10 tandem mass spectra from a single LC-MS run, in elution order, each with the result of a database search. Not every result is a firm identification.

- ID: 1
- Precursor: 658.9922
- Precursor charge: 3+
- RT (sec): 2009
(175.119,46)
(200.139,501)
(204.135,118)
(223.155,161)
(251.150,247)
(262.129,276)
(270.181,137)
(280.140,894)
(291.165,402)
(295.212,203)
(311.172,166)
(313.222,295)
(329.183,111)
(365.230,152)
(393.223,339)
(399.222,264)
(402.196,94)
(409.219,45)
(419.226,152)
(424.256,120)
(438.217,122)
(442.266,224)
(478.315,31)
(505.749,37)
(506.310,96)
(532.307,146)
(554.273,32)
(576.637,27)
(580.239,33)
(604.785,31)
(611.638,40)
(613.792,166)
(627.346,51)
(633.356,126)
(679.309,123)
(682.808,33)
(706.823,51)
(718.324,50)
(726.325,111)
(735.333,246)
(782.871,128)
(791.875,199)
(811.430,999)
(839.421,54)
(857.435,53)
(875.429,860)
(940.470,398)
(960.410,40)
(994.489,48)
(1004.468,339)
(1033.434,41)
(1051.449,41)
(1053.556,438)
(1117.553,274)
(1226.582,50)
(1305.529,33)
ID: AAHLLGGETDH(+15.99)SHTLQSGK
Confidence: moderate
Measured neutral mass: 1973.955 Da
Peak labels:
* 204.135 = y2
* 262.129 = b3-H2O
* 280.140 = b3
* 291.165 = y3
* 311.172 = int. LQS-H2O
* 329.183 = int. LQS
* 365.230 = a4
* 393.223 = b4
* 402.196 = y4-NH3
* 419.226 = y4
* 478.315 = a5
* 505.749 = y9 2+
* 506.310 = b5
* 532.307 = y5
* 604.785 = y11-H2O 2+
* 613.792 = y11 2+
* 633.356 = y6
* 706.823 = y13 2+
* 726.325 = y14-H2O 2+
* 735.333 = y14 2+
* 782.871 = y15-H2O 2+
* 791.875 = y15 2+
* 857.435 = y8
* 1226.582 = y11

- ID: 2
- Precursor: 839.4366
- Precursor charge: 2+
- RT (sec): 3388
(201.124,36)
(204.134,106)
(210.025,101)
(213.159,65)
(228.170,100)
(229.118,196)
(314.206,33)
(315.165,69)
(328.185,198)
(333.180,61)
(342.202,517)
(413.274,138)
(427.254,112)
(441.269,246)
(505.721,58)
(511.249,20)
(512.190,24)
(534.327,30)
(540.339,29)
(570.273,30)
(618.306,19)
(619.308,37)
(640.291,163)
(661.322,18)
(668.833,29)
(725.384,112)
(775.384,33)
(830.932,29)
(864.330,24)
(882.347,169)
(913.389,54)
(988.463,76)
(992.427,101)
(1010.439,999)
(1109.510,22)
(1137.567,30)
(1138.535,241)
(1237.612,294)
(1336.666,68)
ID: IDLVVKPGTDEGVEGK, carrying a sodium ion in place of a proton (+21.982 Da) at an undetermined site
Confidence: high
Measured neutral mass: 1676.859 Da
Peak labels:
* 201.124 = a2
* 204.134 = y2
* 213.159 = int. LV
* 228.170 = int. VK
* 229.118 = b2
* 314.206 = a3
* 315.165 = y3-H2O
* 328.185 = int. DLV
* 333.180 = y3
* 342.202 = b3
* 413.274 = a4
* 427.254 = int. DLVV
* 441.269 = b4
* 505.721 = y10 2+
* 540.339 = b5
* 619.308 = y12 2+
* 640.291 = y6
* 668.833 = y13 2+
* 725.384 = y14 2+
* 830.932 = precursor-NH3 2+
* 913.389 = y9
* 992.427 = y10-H2O
* 1010.439 = y10
* 1138.535 = y11
* 1237.612 = y12
* 1336.666 = y13

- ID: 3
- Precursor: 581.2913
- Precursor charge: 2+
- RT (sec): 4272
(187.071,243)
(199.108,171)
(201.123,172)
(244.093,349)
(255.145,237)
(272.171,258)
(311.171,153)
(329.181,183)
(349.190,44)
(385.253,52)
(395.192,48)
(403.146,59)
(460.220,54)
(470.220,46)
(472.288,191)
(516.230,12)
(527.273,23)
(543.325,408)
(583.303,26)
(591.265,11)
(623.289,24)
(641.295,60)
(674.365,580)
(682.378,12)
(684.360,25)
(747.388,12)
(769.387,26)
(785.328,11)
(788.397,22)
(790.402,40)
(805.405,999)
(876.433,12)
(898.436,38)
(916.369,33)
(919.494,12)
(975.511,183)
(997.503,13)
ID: GEGIMMASIPR
Confidence: moderate
Measured neutral mass: 1160.568 Da
Peak labels:
* 187.071 = b2
* 201.123 = int. SI
* 244.093 = b3
* 255.145 = y2-NH3
* 272.171 = y2
* 385.253 = y3
* 472.288 = y4
* 543.325 = y5
* 674.365 = y6
* 805.405 = y7
* 975.511 = y9

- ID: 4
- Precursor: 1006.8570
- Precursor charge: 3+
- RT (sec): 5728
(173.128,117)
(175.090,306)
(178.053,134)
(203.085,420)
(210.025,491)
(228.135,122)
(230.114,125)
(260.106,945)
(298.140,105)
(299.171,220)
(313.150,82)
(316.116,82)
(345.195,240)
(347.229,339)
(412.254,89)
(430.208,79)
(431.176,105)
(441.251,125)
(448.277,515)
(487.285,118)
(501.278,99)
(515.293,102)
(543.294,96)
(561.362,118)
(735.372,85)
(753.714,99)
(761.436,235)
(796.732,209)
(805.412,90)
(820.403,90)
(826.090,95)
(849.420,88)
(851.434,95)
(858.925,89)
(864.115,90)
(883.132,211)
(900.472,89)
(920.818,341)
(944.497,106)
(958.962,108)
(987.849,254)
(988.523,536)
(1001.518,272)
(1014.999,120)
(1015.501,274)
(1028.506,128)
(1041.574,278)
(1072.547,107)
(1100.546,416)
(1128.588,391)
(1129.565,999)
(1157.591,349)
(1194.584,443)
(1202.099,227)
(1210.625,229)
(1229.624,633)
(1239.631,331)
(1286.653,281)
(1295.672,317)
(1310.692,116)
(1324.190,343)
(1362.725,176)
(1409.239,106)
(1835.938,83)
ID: MAGLGLYGH(+57.02)YVRPHVGTYLDEAITSIK
Confidence: very low
Alternative assignments: MAGLGLYGHYVRPH(+57.02)VGTYLDEAITSIK (very low)
Measured neutral mass: 3017.549 Da
Peak labels (first sequence):
* 175.090 = a2
* 203.085 = b2
* 228.135 = int. GLG
* 260.106 = b3
* 299.171 = int. AGLG
* 316.116 = int. DEA
* 347.229 = y3
* 430.208 = b5
* 448.277 = y4
* 543.294 = b6
* 561.362 = y5
* 761.436 = y7
* 805.412 = b14 2+
* 900.472 = y16 2+
* 1015.501 = b18 2+
* 1128.588 = y19 2+
* 1129.565 = b20 2+
* 1229.624 = b22 2+
* 1286.653 = y22-NH3 2+
* 1310.692 = y12

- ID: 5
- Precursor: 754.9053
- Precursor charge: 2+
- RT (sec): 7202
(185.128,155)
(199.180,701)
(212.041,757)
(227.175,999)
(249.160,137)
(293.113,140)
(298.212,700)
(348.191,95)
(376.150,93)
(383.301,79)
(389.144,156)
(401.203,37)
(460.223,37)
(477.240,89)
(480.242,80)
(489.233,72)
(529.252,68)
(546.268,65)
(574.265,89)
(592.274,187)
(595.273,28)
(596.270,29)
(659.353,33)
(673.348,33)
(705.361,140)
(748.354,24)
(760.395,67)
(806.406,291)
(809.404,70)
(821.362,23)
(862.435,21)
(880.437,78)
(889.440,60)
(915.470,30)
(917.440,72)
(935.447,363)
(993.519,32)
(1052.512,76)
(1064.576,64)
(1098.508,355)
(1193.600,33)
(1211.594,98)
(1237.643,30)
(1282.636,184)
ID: LLALYETIS(+27.99)QAMK
Confidence: high
Measured neutral mass: 1507.796 Da
Peak labels:
* 185.128 = int. LA
* 199.180 = a2
* 227.175 = b2
* 293.113 = int. YE
* 298.212 = b3
* 348.191 = int. ALY
* 460.223 = y4-NH3
* 574.265 = y5-H2O
* 592.274 = y5
* 705.361 = y6
* 806.406 = y7
* 917.440 = y8-H2O
* 935.447 = y8
* 1098.508 = y9
* 1211.594 = y10
* 1282.636 = y11

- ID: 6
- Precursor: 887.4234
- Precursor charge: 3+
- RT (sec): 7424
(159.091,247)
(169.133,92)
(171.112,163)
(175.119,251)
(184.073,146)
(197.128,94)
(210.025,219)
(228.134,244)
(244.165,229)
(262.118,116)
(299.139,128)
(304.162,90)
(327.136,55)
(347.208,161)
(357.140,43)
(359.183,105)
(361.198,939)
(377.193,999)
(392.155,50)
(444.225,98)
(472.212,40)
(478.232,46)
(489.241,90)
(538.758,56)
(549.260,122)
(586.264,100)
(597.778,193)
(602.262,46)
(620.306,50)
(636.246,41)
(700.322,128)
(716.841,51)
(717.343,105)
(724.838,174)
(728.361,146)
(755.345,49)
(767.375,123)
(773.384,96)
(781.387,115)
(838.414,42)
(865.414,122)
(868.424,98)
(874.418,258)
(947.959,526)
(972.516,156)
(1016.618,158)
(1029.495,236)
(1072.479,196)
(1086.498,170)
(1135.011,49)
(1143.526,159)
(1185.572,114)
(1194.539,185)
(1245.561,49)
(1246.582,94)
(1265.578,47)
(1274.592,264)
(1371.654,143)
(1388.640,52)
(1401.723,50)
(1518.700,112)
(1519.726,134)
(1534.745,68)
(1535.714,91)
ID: IGGFNNYFWIGLSDRELEGDW(+15.99)R
Confidence: moderate
Measured neutral mass: 2659.248 Da
Peak labels:
* 159.091 = imm. W
* 171.112 = b2
* 175.119 = y1
* 228.134 = b3
* 262.118 = int. FN
* 359.183 = y2-H2O
* 377.193 = y2
* 392.155 = int. NNY
* 472.212 = b5-NH3
* 489.241 = b5
* 538.758 = y8 2+
* 586.264 = b6-NH3
* 724.838 = y12 2+
* 781.387 = y13 2+
* 865.414 = y14-H2O 2+
* 874.418 = y14 2+
* 947.959 = y15 2+
* 1029.495 = y16 2+
* 1086.498 = y17 2+
* 1135.011 = y18-NH3 2+
* 1143.526 = y18 2+
* 1245.561 = y20 2+
* 1265.578 = y21-NH3 2+

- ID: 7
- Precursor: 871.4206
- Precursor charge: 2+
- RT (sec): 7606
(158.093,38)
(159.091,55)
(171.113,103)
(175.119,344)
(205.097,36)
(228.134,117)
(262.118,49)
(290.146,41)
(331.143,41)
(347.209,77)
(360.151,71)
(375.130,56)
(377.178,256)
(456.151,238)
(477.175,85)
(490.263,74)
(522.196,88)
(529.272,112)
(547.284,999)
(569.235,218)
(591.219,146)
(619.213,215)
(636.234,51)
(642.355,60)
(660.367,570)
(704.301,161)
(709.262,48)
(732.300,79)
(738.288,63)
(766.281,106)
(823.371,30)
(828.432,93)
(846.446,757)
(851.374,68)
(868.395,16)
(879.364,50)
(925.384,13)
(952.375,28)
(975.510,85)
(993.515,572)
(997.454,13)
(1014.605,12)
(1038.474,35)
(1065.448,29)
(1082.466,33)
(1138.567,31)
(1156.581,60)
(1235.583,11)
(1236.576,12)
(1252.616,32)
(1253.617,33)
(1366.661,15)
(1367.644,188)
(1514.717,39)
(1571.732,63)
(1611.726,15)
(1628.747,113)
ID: IGGFNN(-17.03)YFWIGLSDR
Confidence: moderate
Alternative assignments: IGGFN(-17.03)NYFWIGLSDR (very low)
Measured neutral mass: 1740.827 Da
Peak labels (first sequence):
* 158.093 = y1-NH3
* 159.091 = imm. W
* 171.113 = b2
* 175.119 = y1
* 205.097 = int. GF
* 228.134 = b3
* 262.118 = int. FN
* 290.146 = y2
* 360.151 = y3-NH3
* 375.130 = int. NN(-17.03)Y
* 377.178 = y3
* 490.263 = y4
* 522.196 = int. FNN(-17.03)Y
* 529.272 = y5-H2O
* 547.284 = y5
* 569.235 = b6-NH3
* 642.355 = y6-H2O
* 660.367 = y6
* 732.300 = b7-NH3
* 828.432 = y7-H2O
* 846.446 = y7
* 879.364 = b8-NH3
* 975.510 = y8-H2O
* 993.515 = y8
* 1065.448 = b9-NH3
* 1082.466 = b9
* 1138.567 = y9-H2O
* 1156.581 = y9
* 1235.583 = y10-H2O
* 1236.576 = y10-NH3
* 1367.644 = y11
* 1514.717 = y12
* 1571.732 = y13
* 1611.726 = y14-NH3
* 1628.747 = y14

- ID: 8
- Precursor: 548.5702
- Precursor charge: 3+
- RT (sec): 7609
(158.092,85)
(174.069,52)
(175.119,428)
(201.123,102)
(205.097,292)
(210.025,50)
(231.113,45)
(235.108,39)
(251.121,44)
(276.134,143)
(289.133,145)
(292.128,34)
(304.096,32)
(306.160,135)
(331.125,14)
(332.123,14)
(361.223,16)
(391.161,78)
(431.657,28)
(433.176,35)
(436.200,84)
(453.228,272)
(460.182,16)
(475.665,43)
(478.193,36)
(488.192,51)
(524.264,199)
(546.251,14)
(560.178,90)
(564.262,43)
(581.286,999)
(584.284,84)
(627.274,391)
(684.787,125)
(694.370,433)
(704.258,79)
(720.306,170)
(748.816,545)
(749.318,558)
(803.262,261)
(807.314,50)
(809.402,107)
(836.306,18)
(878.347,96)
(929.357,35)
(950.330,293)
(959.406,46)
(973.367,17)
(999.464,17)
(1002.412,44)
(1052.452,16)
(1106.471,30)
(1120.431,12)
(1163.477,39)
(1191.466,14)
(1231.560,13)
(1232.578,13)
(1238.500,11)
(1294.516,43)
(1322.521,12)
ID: no peptide assigned
Measured neutral mass: 1642.689 Da

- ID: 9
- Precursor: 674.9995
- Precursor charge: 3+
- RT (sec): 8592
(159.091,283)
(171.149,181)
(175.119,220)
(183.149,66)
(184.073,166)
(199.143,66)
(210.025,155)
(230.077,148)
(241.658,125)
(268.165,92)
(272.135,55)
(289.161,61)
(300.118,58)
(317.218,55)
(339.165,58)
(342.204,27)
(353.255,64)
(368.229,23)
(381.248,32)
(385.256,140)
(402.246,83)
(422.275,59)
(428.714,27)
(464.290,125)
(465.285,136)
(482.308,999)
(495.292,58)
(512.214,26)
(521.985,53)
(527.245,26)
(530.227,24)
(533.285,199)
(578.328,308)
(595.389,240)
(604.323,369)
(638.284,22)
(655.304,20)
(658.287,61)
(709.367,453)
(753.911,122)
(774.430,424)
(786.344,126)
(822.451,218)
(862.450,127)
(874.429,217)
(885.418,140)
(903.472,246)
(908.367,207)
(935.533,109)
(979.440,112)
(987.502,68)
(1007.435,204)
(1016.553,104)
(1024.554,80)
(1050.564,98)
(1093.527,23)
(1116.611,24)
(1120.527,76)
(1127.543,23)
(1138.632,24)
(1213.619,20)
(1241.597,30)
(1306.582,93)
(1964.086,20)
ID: DGGATDINAAVLEGIAMLNR, carrying a sodium ion in place of a proton (+21.982 Da) at an undetermined site
Confidence: high
Measured neutral mass: 2021.977 Da
Peak labels:
* 175.119 = y1
* 230.077 = b3
* 272.135 = y2-NH3
* 289.161 = y2
* 342.204 = int. VLE
* 402.246 = y3
* 533.285 = y4
* 604.323 = y5
* 774.430 = y7
* 903.472 = y8
* 908.367 = b10
* 979.440 = a11
* 1007.435 = b11
* 1016.553 = y9
* 1120.527 = b12
* 1306.582 = b14

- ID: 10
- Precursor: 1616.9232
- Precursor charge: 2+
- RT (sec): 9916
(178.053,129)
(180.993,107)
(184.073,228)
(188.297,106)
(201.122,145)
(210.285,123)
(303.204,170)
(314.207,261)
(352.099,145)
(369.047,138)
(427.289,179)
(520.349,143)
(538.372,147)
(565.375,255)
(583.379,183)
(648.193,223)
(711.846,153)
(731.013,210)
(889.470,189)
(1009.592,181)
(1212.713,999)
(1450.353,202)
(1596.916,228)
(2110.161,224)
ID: SLILVGLAQNLPDSTLGDLVPLIAEALAMGVK picked at isotope +1
Confidence: high
Measured neutral mass: 3231.832 Da (M+1 peak)
Peak labels:
* 201.122 = b2
* 303.204 = y3
* 314.207 = b3
* 427.289 = b4
* 565.375 = b6-H2O
* 583.379 = b6
* 889.470 = y9
* 1009.592 = b10
* 1212.713 = y12
* 1596.916 = y16
* 2110.161 = y21

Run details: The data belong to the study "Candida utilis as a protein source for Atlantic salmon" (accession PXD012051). The sample was sourced from Salmo salar. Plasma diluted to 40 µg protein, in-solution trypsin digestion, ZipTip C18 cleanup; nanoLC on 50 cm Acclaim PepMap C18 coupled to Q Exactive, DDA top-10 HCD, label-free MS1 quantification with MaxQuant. The peptides come from proteins digested with trypsin. Instrument used: Q Exactive.